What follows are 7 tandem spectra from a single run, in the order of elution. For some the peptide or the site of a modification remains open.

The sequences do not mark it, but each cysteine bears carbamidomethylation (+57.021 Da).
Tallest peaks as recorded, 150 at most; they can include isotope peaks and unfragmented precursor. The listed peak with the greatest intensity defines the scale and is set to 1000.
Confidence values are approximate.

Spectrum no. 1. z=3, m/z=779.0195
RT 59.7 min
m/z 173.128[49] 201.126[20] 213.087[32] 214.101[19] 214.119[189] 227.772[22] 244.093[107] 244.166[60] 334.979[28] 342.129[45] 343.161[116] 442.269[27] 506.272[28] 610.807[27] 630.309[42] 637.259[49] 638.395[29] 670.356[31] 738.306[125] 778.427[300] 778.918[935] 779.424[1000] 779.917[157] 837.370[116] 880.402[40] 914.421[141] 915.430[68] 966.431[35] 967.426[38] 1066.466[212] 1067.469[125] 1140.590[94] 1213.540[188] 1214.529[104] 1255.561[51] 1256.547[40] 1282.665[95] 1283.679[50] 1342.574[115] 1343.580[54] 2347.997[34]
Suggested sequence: KAIEDEGGNPDEIEVTSECNK picked at isotope +1
Confidence: good, 90%
Peak assignments:
mz,ion
244.09,int(EGG)
342.13,int(PDE)
442.27,b4
637.26,y5
738.31,y6
837.37,y7
914.42,b9
915.43,b9 M+1
966.43,y8
967.43,y8 M+1
1255.56,b12

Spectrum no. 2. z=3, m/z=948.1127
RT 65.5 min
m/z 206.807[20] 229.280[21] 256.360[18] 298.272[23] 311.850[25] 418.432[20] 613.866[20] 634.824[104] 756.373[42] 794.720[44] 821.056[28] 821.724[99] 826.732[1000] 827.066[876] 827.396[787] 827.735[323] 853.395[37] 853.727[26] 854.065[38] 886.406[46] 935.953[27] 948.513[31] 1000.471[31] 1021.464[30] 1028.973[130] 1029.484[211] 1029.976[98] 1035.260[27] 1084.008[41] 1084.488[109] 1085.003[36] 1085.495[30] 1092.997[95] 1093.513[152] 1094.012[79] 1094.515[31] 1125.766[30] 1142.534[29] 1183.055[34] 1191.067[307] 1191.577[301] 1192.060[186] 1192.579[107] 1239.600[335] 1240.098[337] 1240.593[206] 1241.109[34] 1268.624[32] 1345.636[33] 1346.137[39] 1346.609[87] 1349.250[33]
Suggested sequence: YSNPPVQGEVMEGADNQGAGEQGRPVR
Confidence: good, 90%
Peak assignments:
mz,ion
634.82,y12^2
756.37,y15^2
826.73,y24^3
827.07,y24^3 M+1
827.40,y24^3 M+2
827.74,y24^3 M+3
886.41,y17^2
935.95,y18^2
1000.47,y19^2
1028.97,y20^2
1029.48,y20^2 M+1
1029.98,y20^2 M+2
1084.01,y21-18^2
1084.49,y21-17^2
1093.00,y21^2
1142.53,y22^2
1191.07,y23^2
1191.58,y23^2 M+1
1239.60,y24^2
1240.10,y24^2 M+1
1240.59,y24^2 M+2
1268.62,y12

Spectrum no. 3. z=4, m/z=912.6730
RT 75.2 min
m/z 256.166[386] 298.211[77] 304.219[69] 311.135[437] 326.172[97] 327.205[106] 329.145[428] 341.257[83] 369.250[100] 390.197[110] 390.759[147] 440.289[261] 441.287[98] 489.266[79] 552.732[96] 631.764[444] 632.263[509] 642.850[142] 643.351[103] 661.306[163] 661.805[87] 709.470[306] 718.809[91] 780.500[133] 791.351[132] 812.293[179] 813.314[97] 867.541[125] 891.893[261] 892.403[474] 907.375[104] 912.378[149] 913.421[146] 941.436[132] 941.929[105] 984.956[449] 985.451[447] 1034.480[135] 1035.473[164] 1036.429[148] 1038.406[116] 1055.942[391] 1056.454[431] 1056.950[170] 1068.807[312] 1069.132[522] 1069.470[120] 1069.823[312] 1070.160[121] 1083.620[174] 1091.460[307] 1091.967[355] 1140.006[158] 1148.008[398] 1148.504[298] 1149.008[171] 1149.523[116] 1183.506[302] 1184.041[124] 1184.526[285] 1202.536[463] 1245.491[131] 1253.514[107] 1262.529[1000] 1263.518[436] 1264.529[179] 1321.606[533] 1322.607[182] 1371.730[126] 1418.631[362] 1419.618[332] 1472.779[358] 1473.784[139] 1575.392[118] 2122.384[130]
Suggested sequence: EAQLPSCHSNEPEVVSVTTCVPQHEDAPDTSPK picked at isotope +2
Confidence: good, 90%
Peak assignments:
mz,ion
311.14,b3-18
326.17,int(PEV)
329.15,b3
661.31,y12^2
661.81,y12^2 M+1
891.89,y16^2
892.40,y16^2 M+1
941.44,y17^2
941.93,y17^2 M+1
984.96,y18^2
985.45,y18^2 M+1
1034.48,y19^2
1068.81,y29^3
1069.13,y29^3 M+1
1069.47,y29^3 M+2
1140.01,y21-17^2
1202.54,b22-18^2
1253.51,b11
1321.61,y12
1322.61,y12 M+1

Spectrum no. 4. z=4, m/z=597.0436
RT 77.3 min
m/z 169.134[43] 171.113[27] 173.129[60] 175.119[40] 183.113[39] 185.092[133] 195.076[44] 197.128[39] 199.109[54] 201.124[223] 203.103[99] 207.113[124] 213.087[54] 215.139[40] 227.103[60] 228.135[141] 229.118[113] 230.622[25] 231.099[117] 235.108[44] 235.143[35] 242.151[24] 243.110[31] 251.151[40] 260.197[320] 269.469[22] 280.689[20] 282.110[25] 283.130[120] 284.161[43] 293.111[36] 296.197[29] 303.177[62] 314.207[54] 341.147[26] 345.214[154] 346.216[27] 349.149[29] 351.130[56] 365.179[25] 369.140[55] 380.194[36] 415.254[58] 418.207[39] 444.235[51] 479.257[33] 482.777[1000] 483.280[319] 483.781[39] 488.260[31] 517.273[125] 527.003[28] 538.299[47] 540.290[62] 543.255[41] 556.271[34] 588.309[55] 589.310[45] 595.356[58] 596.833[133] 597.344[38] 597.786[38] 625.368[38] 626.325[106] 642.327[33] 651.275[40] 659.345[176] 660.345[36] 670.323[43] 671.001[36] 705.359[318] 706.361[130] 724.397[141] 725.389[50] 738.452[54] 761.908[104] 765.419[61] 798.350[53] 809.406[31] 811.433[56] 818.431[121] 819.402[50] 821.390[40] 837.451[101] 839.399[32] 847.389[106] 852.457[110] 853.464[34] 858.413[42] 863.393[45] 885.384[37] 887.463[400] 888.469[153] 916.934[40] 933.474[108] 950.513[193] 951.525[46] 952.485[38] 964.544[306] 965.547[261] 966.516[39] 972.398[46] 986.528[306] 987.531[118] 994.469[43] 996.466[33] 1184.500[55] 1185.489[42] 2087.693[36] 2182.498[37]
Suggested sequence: ETSSFSYREDPVVYEIHPTK picked at isotope +1
Confidence: good, 90%
Peak assignments:
mz,ion
203.10,a2
213.09,b2-18
231.10,b2
296.20,int(PVV)
345.21,y3
346.22,y3 M+1
380.19,int(EIH)
444.24,y7^2
543.26,int(YEIH)
595.36,y5
724.40,y6
887.46,y7
888.47,y7 M+1
986.53,y8
987.53,y8 M+1

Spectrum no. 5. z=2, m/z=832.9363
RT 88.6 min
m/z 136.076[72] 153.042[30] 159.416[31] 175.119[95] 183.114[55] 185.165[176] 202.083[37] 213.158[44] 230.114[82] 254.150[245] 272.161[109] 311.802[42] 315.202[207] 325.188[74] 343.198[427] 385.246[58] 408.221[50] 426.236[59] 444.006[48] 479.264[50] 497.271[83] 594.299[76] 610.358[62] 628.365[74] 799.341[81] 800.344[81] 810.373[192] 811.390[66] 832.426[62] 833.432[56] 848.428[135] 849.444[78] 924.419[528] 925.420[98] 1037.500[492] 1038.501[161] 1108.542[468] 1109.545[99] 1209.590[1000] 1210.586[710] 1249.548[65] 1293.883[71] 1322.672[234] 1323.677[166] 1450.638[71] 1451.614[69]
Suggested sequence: LSAAITALNSESNFAR
Confidence: firm, 99%
Peak assignments:
mz,ion
175.12,y1
183.11,b2-18
202.08,int(NS)
230.11,int(SAA)
254.15,b3-18
272.16,b3
315.20,a4
325.19,b4-18
343.20,b4
594.30,y5
610.36,b7-18
628.37,b7
810.37,y7
924.42,y8
925.42,y8 M+1
1037.50,y9
1038.50,y9 M+1
1108.54,y10
1109.55,y10 M+1
1209.59,y11
1210.59,y11 M+1
1322.67,y12
1323.68,y12 M+1

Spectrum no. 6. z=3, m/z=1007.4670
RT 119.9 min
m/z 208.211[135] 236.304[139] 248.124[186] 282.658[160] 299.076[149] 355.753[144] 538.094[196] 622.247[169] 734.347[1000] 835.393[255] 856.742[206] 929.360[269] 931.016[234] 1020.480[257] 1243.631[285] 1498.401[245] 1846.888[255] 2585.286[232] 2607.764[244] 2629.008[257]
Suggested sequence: SQPTPGYFTDDQTLDFLLQTQDGDGMK picked at isotope +2
Confidence: tentative, 55%
Could also be: LEKPNEGYLEFFVDCSANATPEFEGR picked at isotope +1, speculative, 15%
The evidence is split between these peptides.
Peak assignments (first sequence):
mz,ion
622.25,y6
734.35,y13^2
1020.48,y18^2

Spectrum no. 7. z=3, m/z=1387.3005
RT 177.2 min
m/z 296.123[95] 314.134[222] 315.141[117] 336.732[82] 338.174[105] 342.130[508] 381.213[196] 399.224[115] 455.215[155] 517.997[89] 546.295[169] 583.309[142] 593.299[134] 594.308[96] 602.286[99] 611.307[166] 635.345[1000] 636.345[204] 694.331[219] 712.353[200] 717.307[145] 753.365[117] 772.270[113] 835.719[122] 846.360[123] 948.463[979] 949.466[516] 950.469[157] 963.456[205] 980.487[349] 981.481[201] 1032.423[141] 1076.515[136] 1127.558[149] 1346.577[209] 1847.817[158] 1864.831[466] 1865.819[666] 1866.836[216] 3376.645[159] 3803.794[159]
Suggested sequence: NLPFPTYFPDGDEEELPEDLFDESVWQPSEPSITFA picked at isotope +2
Confidence: tentative, 60%
Peak assignments:
mz,ion
296.12,int(PSE-18)
314.13,int(PSE)
338.17,y3
342.13,int(PED)
399.22,int(PSIT)
455.22,int(LPED)
546.30,int(PSITF)
602.29,int(PEDLF)
611.31,int(PSEPSI)
635.35,y6
636.35,y6 M+1
717.31,int(PEDLFD)
753.37,int(PFPTYF)
948.46,y9
949.47,y9 M+1
950.47,y9 M+2
963.46,b8-17
980.49,b8
1076.52,y10
1847.82,b16-17
1864.83,b16
1865.82,b16 M+1
1866.84,b16 M+2

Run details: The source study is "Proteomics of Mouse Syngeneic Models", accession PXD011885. Sample species: Mus musculus. Ten commonly used mouse syngeneic tumor models were characterised by proteomics, alongside genomics and transcriptomics, to compare them with human tumors for immuno-oncology model selection. Cells grown in vitro and tumors grown in immunocompetent strain-matched mice were split into membrane-enriched and soluble fractions. These runs are membrane fractions, one per model. Sample conditions: strain: EMT6; tumor type: breast cancer; extract: membrane-enriched fraction. Proteolytic enzyme: trypsin. Data were collected with HCD fragmentation on Q Exactive.